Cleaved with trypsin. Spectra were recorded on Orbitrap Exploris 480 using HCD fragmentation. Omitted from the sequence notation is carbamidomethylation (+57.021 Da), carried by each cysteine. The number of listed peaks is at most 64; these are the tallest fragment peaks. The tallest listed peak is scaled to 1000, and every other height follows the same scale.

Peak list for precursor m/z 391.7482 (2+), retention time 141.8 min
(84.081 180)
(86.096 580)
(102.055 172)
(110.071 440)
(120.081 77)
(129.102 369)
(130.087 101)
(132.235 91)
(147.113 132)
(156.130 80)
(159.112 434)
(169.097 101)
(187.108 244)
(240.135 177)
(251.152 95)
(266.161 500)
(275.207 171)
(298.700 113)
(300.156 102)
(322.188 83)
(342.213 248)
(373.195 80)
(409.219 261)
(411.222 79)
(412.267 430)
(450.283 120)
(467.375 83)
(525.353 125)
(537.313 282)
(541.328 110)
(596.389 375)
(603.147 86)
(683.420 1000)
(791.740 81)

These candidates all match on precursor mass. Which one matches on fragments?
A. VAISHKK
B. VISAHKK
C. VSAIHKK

C; VSAIHKK.

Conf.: 99%
Explained peaks: Imm-K-NH3 84.081 | Imm-L/I 86.096 | Imm-H 110.071 | y1-H2O 129.102 | y1-NH3 130.087 | y1 147.113 | a2 159.112 | b2-H2O 169.097 | b2 187.108 | b3-H2O 240.135 | int(IH) 251.152 | int(HK) 266.161 | y2 275.207 | y5 2+ 298.700 | int(AIH) 322.188 | y6 2+ 342.213 | int(SAIH) 409.219 | y3 412.267 | int(AIHK) 450.283 | y4 525.353 | y5 596.389 | y6 683.420